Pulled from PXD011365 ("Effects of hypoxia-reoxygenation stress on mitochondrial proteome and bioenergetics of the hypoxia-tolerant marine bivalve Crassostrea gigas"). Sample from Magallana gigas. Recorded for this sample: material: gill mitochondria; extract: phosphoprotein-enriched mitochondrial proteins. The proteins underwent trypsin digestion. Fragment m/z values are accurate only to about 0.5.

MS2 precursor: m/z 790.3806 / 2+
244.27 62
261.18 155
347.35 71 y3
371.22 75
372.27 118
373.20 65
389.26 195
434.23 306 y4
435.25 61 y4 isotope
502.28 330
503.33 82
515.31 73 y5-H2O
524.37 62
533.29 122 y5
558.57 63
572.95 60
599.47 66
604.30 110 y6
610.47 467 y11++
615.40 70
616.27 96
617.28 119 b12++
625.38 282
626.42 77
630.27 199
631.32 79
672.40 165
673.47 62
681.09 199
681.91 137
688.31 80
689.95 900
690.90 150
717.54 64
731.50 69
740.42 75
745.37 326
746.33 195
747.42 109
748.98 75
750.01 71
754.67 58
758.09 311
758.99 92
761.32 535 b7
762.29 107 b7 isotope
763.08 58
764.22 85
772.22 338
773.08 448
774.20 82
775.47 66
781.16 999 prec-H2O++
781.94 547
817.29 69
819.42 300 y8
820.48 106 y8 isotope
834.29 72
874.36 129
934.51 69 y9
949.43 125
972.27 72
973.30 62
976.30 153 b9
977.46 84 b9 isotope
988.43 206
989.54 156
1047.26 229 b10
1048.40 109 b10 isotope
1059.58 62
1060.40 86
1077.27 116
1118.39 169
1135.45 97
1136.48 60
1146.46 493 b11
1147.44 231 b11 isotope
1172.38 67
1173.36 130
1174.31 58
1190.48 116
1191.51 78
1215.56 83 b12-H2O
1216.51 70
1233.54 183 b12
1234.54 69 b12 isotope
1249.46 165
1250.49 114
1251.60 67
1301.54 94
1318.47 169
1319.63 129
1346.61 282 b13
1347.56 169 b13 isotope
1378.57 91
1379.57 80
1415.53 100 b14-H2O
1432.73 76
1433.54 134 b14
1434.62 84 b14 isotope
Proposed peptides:
- ASSDREDSQAVSLSK - 99%
PTMs: none; Calculated monoisotopic mass: 1578.7485 Da; Precursor error: -1.2 ppm; Observed mass: 1578.747 Da; Order not fixed by the main ion series: A1-D4, R5-E6, S8-Q9